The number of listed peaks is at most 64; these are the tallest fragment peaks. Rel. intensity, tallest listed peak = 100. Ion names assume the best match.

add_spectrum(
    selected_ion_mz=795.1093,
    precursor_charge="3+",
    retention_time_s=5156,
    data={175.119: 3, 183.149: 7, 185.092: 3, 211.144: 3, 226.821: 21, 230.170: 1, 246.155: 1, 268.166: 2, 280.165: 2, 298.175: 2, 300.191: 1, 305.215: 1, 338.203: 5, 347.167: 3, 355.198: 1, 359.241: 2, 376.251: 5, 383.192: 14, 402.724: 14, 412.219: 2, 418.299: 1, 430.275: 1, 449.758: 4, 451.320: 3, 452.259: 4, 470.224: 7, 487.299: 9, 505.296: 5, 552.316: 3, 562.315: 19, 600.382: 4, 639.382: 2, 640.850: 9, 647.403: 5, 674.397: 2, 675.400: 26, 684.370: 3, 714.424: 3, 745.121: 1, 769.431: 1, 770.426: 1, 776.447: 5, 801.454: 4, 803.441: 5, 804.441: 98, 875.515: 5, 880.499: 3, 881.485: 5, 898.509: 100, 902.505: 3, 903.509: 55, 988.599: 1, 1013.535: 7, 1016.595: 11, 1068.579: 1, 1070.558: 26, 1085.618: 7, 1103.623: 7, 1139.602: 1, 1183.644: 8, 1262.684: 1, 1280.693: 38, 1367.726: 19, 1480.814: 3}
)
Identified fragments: y1 +R (175.119), y2 +A (246.155), y3 +L (359.241), y4 +A (430.275), y5 +G (487.299), y6 +L (600.382), y7 +N (714.424), y8 +S (801.454), y9 +P (898.509), y9++ (449.758), y10 +D (1013.535), y11 +G (1070.558), y12 +L (1183.644), y13 +P (1280.693), y13++ (640.850), y14 +S (1367.726), y14++ (684.370), y15 +I (1480.814), b1 +[TMTpro]-A (376.251), b2 +E (505.296), b3 +G (562.315), b4 +L (675.400), b5 +E (804.441), b6 +V (903.509), b7 +I (1016.595), b8 +S (1103.623), y9-H2O (880.499), y9-NH3 (881.485), y13-H2O (1262.684), y18-H2O++ (902.505), b8-H2O (1085.618), a4 (647.403), a5 (776.447), a6 (875.515), a7 (988.599), internal-PL-CO (183.149), internal-SP (185.092), internal-PL (211.144), internal-PLG (268.166), internal-ISP-H2O (280.165), internal-ISP (298.175), internal-VIS (300.191), internal-SPLG (355.198), internal-PLGD (383.192), internal-PSNL (412.219), tag ion (305.215)
Assignment: [TMTpro]-AEGLEVISPLGDPSNLGALAR (99%)
PTMs: a TMTpro tag on the N-terminus; Chemical formula: C98[13C]7H176N26[15N]2O34; Calculated mass: 2382.3079 Da; Share of listed intensity explained: 87%; Protein match: 23S rRNA methyltransferase (Bd1632, Q6MMJ6); Residues: 111-131; Organism: Bdellovibrio bacteriovorus; Measured neutral mass: 2382.306 Da; Order not fixed by the main ion series: none

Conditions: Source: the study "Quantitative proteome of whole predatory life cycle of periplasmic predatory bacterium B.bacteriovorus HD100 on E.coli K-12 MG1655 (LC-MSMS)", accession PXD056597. The origin of the sample is Bdellovibrio bacteriovorus HD100. Experimental condition: strain: HD100 and K-12 MG1655; material: cell pellet; genotype: wild type; medium: Ca/HEPES buffer. Protease for the digest: trypsin. Instrument: Orbitrap Fusion Lumos.